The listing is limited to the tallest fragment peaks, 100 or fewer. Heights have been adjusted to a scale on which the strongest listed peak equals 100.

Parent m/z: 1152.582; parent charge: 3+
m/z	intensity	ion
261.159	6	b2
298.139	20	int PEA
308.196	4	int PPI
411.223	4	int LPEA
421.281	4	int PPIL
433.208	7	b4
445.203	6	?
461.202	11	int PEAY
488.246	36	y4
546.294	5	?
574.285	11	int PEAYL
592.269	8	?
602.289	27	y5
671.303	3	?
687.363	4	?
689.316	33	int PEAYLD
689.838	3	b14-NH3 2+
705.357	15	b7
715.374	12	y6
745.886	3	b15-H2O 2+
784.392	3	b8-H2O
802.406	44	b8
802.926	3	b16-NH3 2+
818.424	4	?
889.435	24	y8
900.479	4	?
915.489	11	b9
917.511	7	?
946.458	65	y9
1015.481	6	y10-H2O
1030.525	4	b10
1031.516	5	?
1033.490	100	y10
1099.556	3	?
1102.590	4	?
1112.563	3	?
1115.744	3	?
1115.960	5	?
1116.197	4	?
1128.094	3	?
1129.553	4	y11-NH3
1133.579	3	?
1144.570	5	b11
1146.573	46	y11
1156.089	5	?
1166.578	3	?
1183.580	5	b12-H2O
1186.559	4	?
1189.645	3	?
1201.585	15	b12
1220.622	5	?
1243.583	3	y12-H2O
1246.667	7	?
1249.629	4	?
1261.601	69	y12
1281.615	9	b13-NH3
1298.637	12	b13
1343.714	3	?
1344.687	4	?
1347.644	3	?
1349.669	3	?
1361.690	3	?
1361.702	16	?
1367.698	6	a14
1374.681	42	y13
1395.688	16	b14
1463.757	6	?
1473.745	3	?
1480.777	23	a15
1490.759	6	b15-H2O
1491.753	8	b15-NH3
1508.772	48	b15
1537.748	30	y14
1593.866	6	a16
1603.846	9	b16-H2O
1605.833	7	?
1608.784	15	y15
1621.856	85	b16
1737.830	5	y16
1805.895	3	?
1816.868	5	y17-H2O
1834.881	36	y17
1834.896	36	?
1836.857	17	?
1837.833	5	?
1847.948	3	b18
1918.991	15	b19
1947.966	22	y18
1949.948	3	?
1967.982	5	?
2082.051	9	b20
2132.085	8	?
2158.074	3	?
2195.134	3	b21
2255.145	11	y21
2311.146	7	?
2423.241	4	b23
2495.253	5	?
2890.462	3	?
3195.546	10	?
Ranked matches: {"IFN(+0.98)GSGKPIDNGPPILPEAYLDISGSSINPSER": "98%"}
PTMs: deamidation on N3 | Formula: C153H239N39O52 | Theoretical neutral mass: 3454.7256 Da | Explained intensity: 80% | Bond coverage: 24 of 32 | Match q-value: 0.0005

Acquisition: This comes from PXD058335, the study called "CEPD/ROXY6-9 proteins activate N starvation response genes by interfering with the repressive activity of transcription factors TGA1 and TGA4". The sample was taken from Arabidopsis thaliana. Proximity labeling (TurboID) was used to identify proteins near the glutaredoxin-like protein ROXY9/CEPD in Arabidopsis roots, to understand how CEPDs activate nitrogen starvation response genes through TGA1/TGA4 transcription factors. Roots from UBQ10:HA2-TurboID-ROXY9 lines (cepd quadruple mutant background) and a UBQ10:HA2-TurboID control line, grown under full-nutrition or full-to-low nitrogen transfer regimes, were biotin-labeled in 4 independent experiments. Experimental condition: strain: Col-0; material: root; treatment: biotin 150 µM, 1 h; extract: streptavidin pull-down of biotinylated proteins. The digest was prepared with trypsin. Spectra were acquired on Q Exactive HF. Fragment peaks have been charge-reduced to 1+ wherever their charge could be determined.